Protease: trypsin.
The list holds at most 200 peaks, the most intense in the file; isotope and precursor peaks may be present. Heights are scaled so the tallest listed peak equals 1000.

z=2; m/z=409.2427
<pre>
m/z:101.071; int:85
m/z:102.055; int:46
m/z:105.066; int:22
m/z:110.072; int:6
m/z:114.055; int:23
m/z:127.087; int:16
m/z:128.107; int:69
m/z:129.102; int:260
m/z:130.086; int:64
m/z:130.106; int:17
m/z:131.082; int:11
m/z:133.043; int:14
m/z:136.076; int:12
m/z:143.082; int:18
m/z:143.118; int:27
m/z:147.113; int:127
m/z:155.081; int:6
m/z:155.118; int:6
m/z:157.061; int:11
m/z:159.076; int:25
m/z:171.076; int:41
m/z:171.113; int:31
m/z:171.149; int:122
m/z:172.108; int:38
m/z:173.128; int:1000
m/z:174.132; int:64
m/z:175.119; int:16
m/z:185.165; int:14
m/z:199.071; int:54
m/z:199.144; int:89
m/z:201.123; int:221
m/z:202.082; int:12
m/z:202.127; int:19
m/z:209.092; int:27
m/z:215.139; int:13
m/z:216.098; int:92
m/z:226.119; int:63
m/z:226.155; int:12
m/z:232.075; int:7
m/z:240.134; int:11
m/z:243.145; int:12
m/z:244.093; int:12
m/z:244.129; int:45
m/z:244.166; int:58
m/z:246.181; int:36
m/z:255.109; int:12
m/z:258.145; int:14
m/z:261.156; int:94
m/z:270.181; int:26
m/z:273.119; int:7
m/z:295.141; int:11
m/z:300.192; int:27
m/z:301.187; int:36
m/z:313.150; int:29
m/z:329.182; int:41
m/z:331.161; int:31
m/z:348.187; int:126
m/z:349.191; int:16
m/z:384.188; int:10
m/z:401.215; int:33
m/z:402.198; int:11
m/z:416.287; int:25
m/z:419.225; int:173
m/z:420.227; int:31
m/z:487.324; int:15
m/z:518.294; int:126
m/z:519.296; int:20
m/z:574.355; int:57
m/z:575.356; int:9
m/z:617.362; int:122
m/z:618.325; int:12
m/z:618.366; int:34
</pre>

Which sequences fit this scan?
SIVVASNK
Chance of being right: 0.99

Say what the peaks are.
173.13 (a2) | 129.10 (y1-H2O) | 201.12 (b2) | 419.23 (y4) | 147.11 (y1) | 518.29 (y5) | 348.19 (y3) | 171.15 (int VV-CO) | 617.36 (y6) | 261.16 (y2) | 199.14 (int VV) | 130.09 (y1-NH3) | 174.13 (a2 isotope) | 244.13 (y2-NH3) | 618.37 (y6 isotope) | 401.22 (y4-H2O) | 331.16 (y3-NH3) | 171.11 (int VA) | 420.23 (y4 isotope) | 300.19 (b3) | 143.12 (int VA-CO) | 270.18 (int VVA) | 159.08 (int AS) | 519.30 (y5 isotope) | 202.13 (b2 isotope) | 130.11 (y1-H2O isotope) | 349.19 (y3 isotope) | 258.15 (int VAS) | 202.08 (int SN) | 255.11 (int ASN-H2O) | 243.15 (y2-H2O) | 131.08 (int AS-CO) | 240.13 (int VAS-H2O) | 402.20 (y4-NH3) | 273.12 (int ASN)

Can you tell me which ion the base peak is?
The signal at m/z 173.128 is annotated a2: the first 2 residues (SI), charge 1+, minus CO.

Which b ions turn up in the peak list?
b2 and b3.

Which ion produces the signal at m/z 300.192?
m/z 300.192 corresponds to b3, i.e. the first 3 residues (SIV), charge 1+.

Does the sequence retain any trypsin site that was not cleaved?
No.